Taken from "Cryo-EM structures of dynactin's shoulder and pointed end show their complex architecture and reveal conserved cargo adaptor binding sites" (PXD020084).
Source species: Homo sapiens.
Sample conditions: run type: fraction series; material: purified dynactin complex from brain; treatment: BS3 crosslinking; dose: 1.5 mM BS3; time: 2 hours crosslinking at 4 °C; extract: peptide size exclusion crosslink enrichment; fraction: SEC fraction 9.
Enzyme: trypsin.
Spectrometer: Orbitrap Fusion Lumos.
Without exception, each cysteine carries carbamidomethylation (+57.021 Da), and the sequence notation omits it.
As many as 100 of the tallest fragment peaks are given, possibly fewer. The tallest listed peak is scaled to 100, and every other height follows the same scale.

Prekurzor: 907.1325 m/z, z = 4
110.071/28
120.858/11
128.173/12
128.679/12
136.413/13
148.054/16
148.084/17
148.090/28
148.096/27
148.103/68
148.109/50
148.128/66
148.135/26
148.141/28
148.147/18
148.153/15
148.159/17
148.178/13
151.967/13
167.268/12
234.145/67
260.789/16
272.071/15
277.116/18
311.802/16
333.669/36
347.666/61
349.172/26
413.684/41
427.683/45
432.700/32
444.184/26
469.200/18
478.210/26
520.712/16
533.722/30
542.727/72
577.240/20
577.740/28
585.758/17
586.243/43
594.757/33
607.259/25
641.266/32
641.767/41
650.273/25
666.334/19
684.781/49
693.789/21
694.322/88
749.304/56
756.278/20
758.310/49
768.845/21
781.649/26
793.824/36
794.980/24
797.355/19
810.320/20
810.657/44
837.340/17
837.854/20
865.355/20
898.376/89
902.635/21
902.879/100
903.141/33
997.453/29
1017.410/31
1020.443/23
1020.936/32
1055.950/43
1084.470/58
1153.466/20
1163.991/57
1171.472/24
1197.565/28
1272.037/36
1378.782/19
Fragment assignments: 234.145 = y2 +SK, 349.172 = y3 +D, 478.210 = y4 +E, 607.259 = y5 +E, 898.376 = y8 +GSF, 997.453 = y9 +V, 1084.470 = y10 +S, 1197.565 = y11 +L, 768.845 = y14++ +HDS, 797.355 = y15++ +G, 1020.443 = y19++, 1055.950 = y20++ +A, 1163.991 = y22++ +SE, 444.184 = b4, 694.322 = b6 +LH, 347.666 = b6++, 427.683 = b7++ +C, 542.727 = b9++ +TE, 1171.472 = b10 +S, 586.243 = b10++, 650.273 = b11++ +Q, 693.789 = b12++ +S, 758.310 = b13++ +E, 793.824 = b14++ +A, 837.340 = b15++ +S, 810.320 = b22+++, 469.200 = b8-H2O++, 533.722 = b9-H2O++, 1153.466 = b10-H2O, 577.240 = b10-H2O++, 641.266 = b11-H2O++, 641.767 = b11-NH3++, 684.781 = b12-H2O++, 749.304 = b13-H2O++, 666.334 = a6, 902.635 = precursor-H2O++++, 902.879 = precursor-NH3++++, 277.116 = internal-FE, 110.071 = imm. H, 577.740 = b10-H2O++ 13C, 810.657 = b22+++ 13C, 1020.936 = y19++ 13C
Top candidate: GDRDLHCTESQSEASTEEGHDSLSVGSFEEDSK
Estimated confidence: confident
Molecular formula: C144H221N43O65S
Calculated monoisotopic mass: 3624.5030 Da
Cleavages seen: 20 of 32
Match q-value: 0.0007
From protein: E3 ubiquitin-protein ligase HECTD1 (HECTD1, Q9ULT8)
Protein positions: 2292-2324
Protein's organism: Homo sapiens
Observed mass: 3624.501 Da
Order taken from the database: G1-D4, L5-H6, T8-E9, T16-E18, H20-S22, G26-F28, S32-K33